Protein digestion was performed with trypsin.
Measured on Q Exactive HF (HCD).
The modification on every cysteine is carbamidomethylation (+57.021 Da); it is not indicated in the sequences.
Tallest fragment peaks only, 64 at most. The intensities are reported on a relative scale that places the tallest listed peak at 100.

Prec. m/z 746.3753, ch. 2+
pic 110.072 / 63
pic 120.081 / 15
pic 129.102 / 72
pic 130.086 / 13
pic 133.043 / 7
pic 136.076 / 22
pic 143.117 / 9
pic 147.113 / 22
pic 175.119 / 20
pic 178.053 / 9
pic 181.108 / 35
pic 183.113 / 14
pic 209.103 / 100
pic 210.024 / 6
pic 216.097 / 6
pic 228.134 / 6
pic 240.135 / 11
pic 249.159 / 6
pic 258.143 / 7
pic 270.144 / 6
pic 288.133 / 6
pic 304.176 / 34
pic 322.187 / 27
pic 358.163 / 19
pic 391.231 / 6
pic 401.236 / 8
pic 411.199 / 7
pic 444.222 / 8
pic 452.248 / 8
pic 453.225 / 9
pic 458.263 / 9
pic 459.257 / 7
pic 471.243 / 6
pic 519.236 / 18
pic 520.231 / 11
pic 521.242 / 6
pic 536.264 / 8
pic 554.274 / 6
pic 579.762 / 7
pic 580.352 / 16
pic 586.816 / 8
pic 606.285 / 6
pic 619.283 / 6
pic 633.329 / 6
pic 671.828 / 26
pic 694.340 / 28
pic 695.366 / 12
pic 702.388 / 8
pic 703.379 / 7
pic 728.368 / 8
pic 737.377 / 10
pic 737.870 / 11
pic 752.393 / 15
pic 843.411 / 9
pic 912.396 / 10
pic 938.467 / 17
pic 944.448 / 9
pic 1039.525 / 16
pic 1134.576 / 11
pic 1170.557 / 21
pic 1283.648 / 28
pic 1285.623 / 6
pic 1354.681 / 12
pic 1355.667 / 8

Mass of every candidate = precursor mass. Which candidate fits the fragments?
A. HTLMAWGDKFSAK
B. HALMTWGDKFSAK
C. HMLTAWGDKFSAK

Selected: B, HALMTWGDKFSAK. How many b and y ions does each candidate match? 9 for A, 15 for B and 9 for C.

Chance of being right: 0.99
Fragment assignments: imm. H = 110.072 | imm. F = 120.081 | y1-H2O = 129.102 | y1-NH3 = 130.086 | y1 = 147.113 | a2 = 181.108 | b2 = 209.103 | TW internal = 288.133 | b3-H2O = 304.176 | b3 = 322.187 | y4 = 452.248 | b4 = 453.225 | b5-H2O = 536.264 | b5 = 554.274 | y5 = 580.352 | y11-H2O²⁺ = 633.329 | y6 = 695.366 | parent-H2O²⁺ = 737.377 | parent-NH3²⁺ = 737.870 | y7 = 752.393 | b8 = 912.396 | y8 = 938.467 | y9 = 1039.525 | y10 = 1170.557 | y11 = 1283.648 | y12 = 1354.681